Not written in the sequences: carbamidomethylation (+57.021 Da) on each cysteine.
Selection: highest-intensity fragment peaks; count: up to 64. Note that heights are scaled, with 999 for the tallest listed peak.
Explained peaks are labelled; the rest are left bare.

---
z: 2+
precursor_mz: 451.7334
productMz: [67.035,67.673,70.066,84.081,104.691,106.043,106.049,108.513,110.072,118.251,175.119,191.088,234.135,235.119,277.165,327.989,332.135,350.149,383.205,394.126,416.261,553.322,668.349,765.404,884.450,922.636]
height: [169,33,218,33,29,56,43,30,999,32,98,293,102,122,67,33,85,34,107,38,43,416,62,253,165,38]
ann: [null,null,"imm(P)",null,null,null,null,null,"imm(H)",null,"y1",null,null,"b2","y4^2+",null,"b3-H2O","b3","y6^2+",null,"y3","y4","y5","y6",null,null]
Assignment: HPDHLQR (confidence 99%)
Modified residues: none | Theoretical neutral mass: 901.4518 Da | Error: +0.4 ppm | Intensity explained: 70% | Bonds covered: 5 of 6 | From protein: Protein involved in sporulation (SRIMR7_35575, A0ABY3ZBM8) | Protein positions: 226-232 | Taxon: Streptomyces rimosus | Residues whose order the peaks leave open: L5-Q6

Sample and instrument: organism=Streptomyces rimosus subsp. rimosus. Conditions of this sample: material: cells. Peptides were produced with trypsin as the protease. What were the spectra measured on? Q Exactive HF. Fragment m/z values are singly charged equivalents where a charge could be assigned, and as recorded otherwise.